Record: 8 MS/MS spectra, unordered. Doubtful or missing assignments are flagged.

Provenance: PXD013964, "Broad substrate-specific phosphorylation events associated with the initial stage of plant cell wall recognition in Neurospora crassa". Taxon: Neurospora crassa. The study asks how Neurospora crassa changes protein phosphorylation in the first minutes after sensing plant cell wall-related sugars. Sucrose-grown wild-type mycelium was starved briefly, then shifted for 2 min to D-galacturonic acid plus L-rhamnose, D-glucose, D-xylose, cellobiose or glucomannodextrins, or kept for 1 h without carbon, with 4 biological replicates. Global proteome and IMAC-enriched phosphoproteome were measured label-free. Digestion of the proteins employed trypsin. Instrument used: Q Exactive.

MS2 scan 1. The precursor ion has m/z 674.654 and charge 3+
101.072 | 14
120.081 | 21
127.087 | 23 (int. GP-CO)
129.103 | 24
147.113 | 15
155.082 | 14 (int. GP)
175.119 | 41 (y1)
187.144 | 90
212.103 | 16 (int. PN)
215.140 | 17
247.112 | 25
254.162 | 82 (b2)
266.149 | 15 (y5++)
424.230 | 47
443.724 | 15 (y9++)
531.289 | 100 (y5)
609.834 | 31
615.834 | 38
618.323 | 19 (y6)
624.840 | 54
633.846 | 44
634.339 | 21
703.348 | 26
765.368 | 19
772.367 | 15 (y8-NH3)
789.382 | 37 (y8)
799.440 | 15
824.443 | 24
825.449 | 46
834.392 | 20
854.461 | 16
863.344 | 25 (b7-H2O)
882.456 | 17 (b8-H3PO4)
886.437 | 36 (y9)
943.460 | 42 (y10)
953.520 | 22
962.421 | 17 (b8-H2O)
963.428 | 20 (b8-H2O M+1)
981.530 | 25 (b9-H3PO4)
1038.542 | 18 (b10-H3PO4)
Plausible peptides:
- RPIS(+79.97)MESVVGPNGSPASTR, 75%
- RPISMES(+79.97)VVGPNGSPASTR, 15%
The doubt is over which residue is modified.
From protein: AMI1 protein (eat-3, Q7SDY4); Location: 778-796

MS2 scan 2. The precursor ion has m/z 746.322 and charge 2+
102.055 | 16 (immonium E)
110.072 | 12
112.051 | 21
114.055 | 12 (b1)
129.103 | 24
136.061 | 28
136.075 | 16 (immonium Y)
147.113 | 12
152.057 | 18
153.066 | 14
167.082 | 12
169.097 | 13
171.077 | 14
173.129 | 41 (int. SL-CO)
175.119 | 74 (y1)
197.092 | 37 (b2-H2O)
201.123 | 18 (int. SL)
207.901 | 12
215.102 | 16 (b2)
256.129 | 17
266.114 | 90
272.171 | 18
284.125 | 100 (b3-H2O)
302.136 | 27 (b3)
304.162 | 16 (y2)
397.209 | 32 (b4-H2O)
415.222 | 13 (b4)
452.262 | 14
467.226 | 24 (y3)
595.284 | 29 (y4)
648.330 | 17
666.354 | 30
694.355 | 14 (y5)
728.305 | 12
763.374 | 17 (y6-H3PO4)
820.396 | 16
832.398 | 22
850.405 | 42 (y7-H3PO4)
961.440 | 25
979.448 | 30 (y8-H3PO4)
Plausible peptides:
- (+42.01)-ATSLESS(+79.97)VQYER, 90%
- (+42.01)-ATSLES(+79.97)SVQYER, 5%
The doubt is over which residue is modified.
Elemental formula: C59H95N16O27P; Theoretical neutral mass: 1490.6290 Da; From protein: Uncharacterized protein (NCU04360, Q7RW60); Location: 2-13; Order taken from the database: E5-S7

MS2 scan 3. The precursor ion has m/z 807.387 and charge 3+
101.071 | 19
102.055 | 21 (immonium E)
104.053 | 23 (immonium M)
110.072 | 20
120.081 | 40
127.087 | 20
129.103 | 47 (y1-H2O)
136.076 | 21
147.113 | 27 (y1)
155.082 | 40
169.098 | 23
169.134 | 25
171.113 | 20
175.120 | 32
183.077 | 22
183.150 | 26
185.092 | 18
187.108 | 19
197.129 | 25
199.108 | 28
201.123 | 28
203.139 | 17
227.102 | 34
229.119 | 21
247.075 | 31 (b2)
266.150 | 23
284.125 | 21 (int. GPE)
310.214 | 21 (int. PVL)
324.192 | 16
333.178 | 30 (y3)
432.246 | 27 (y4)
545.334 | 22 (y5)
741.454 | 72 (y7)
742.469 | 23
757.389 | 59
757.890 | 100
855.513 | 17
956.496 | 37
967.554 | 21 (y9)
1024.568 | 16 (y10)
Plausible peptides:
- MDEPVRS(+79.97)IEGTTGPEPVLVGEK, 45%
- MDEPVRSIEGT(+79.97)TGPEPVLVGEK, 25%
- MDEPVRSIEGTT(+79.97)GPEPVLVGEK, 15%
The doubt is over which residue is modified.
From protein: Purine transporter (NCU01882, V5IRE8); Location: 543-564

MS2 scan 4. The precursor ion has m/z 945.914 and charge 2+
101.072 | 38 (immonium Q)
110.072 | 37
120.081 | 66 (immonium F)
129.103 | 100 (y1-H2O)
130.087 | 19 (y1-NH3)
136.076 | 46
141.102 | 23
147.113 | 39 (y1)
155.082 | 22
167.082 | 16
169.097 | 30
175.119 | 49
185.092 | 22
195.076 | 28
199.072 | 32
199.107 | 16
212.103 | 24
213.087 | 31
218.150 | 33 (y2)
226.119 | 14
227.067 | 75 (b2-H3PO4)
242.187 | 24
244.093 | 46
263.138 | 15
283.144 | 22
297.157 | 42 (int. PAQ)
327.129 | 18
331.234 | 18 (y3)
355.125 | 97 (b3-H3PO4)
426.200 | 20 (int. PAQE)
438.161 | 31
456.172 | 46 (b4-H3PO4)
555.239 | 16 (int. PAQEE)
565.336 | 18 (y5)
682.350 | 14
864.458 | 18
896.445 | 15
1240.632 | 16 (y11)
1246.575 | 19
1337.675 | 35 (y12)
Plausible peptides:
- (+42.01)-S(+79.97)DQTPAQEEFASFLAK, 95%
Elemental formula: C80H120N19O32P; Theoretical neutral mass: 1889.8084 Da; From protein: Phosducin (NCU00441, Q7RXR8); Location: 2-17; Order taken from the database: S1-T4, A6-A11, S12-F13

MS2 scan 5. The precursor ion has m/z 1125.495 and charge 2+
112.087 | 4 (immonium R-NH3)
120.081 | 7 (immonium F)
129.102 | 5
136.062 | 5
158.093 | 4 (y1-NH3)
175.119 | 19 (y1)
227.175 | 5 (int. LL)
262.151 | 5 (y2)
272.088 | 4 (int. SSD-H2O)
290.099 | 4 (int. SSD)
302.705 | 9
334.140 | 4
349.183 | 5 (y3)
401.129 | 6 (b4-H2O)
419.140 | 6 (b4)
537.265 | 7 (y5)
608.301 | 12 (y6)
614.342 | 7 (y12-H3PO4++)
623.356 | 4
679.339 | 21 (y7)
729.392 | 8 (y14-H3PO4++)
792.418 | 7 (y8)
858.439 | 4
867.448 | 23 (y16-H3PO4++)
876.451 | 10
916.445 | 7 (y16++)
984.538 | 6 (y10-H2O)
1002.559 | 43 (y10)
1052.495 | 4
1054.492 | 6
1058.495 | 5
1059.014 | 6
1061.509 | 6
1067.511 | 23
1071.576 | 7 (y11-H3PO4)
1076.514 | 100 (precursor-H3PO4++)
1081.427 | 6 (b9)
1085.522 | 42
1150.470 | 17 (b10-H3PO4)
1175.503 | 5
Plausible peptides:
- (+42.01)-SSSDFETERS(+79.97)PLLAASTSSR, 99%
Elemental formula: C89H145N26O40P; Theoretical neutral mass: 2248.9849 Da; From protein: Pre-rRNA processing protein (NCU01668, V5IR41); Location: 2-21; Order taken from the database: S1-D4, F5-R9, P11-L12, S16-T17

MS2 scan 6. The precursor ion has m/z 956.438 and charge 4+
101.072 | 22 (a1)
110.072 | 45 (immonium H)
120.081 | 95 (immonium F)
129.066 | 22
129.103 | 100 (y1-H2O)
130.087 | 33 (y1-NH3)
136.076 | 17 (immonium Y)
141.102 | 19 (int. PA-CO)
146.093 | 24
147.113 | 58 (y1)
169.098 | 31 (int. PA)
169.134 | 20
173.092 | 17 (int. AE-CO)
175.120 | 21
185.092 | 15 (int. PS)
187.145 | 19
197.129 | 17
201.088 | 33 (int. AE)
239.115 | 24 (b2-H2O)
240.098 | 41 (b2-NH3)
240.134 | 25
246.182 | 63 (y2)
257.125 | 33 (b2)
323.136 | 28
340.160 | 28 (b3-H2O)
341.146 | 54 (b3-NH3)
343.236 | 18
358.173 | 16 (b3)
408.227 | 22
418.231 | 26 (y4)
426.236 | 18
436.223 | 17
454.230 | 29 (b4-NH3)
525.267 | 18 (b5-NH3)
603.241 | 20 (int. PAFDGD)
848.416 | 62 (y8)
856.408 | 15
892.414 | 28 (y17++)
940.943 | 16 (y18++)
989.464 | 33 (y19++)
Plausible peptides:
- QQTIAAAEYQRPHS(+79.97)PSPPPPDTETTGHPAFDGDVK, 50%
- QQTIAAAEYQRPHSPS(+79.97)PPPPDTETTGHPAFDGDVK, 35%
The doubt is over which residue is modified.
From protein: Uncharacterized protein (NCU05219, V5IP34); Location: 945-979

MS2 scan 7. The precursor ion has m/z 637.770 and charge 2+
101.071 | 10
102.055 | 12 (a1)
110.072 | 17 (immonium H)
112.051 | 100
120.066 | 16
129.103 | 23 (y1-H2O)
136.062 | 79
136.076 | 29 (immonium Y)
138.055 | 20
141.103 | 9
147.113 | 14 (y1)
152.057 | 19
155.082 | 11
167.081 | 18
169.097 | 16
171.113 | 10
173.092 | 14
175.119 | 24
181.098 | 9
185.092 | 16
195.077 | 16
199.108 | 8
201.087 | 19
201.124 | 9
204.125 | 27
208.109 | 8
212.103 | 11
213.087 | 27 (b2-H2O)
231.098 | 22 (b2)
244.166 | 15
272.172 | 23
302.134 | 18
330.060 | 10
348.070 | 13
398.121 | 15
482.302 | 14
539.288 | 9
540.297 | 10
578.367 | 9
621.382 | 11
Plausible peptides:
- (+42.01)-STYSLS(+79.97)ETHK, 20%
- (+42.01)-STYSLSET(+79.97)HK, 15%
- (+42.01)-STY(+79.97)SLSETHK, 10%
- (+42.01)-STYS(+79.97)LSETHK, 10%
- other, 45%
The doubt is over which residue is modified.

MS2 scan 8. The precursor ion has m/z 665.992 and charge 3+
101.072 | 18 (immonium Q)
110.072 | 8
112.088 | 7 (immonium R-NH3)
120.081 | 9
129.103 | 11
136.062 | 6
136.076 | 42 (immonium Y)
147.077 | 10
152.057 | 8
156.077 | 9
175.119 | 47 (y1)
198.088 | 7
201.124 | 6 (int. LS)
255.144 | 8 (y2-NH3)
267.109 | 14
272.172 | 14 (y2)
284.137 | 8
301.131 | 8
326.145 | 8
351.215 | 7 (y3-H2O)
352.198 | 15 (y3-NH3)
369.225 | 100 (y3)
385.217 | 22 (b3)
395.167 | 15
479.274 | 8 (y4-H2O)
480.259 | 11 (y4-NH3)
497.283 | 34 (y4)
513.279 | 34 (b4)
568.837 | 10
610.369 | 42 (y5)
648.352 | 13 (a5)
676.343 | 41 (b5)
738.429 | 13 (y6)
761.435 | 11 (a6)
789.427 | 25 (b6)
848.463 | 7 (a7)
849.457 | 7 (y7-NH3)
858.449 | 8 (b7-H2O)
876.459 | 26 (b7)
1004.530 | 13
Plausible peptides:
- RIDQYLSS(+79.97)SQQIQPPR, 50%
- RIDQYLSSS(+79.97)QQIQPPR, 45%
The doubt is over which residue is modified.
From protein: Sorting nexin-41 (vsp-6, Q7SB54); Location: 440-455